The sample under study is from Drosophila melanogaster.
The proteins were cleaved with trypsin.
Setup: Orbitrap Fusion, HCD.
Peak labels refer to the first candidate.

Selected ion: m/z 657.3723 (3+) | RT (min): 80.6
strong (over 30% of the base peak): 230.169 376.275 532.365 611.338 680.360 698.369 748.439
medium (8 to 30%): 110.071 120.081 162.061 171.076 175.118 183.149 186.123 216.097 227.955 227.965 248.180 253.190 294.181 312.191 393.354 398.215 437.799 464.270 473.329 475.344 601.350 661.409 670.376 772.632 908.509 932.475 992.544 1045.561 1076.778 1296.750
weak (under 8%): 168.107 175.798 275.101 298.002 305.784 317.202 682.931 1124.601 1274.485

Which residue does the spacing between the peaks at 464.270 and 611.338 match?
The gap comes to 147.068. The residue that fits is phenylalanine (F), residue mass 147.068.

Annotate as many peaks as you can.
- b4, 698.369
- y1, 376.275
- y5, 748.439
- y3, 532.365
- b4-H2O, 680.360
- cleaved tag, 230.169
- b3, 611.338
- y4, 661.409
- imm F, 120.081
- y2, 475.344
- internal TN, 216.097
- b6, 908.509
- b2, 464.270
- internal PLT-H2O, 294.181
- y8-NH3, 1045.561
- a4, 670.376
- internal PLT, 312.191
- b1, 317.202

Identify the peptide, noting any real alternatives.
(tmt)-SFFSPLTNVSEGVK(tmt)
Estimated confidence: 0.99

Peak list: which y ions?
y1, y2, y3, y4 and y5.

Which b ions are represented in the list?
b1, b2, b3, b4 and b6.

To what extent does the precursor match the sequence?
The computed m/z is 657.3715; the error is therefore +1.2 ppm.